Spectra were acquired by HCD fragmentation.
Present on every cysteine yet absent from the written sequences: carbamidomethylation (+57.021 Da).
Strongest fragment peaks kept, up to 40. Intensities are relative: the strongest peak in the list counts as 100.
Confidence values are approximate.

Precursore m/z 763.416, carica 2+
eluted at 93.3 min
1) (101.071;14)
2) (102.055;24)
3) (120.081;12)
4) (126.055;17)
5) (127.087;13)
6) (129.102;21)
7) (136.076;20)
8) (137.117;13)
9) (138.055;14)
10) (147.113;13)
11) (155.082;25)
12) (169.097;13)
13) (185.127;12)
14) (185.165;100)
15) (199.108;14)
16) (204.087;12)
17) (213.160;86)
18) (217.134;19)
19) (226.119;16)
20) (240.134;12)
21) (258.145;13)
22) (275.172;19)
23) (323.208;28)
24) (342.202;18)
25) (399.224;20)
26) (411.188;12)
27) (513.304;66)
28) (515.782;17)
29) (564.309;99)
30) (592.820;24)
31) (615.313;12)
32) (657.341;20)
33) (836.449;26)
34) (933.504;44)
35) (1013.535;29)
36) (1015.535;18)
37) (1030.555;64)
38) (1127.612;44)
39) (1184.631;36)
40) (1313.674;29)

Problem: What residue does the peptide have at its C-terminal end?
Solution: Alanine, symbol A.

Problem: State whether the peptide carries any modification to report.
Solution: No.

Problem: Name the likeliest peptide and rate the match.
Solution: LVEGPPPPPEPPKTA
Conf.: 99%
Alternative assignments: n/a

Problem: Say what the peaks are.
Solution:
- 102.055: imm. E
- 127.087: internal GP-CO
- 155.082: internal GP
- 185.165: a2
- 213.160: b2
- 323.208: internal PPK
- 342.202: b3
- 399.224: b4
- 513.304: y5
- 515.782: y10^2+
- 564.309: y11^2+
- 592.820: y12^2+
- 615.313: internal PPPPPE
- 657.341: y13^2+
- 836.449: y8
- 933.504: y9
- 1013.535: b10
- 1030.555: y10
- 1127.612: y11
- 1184.631: y12
- 1313.674: y13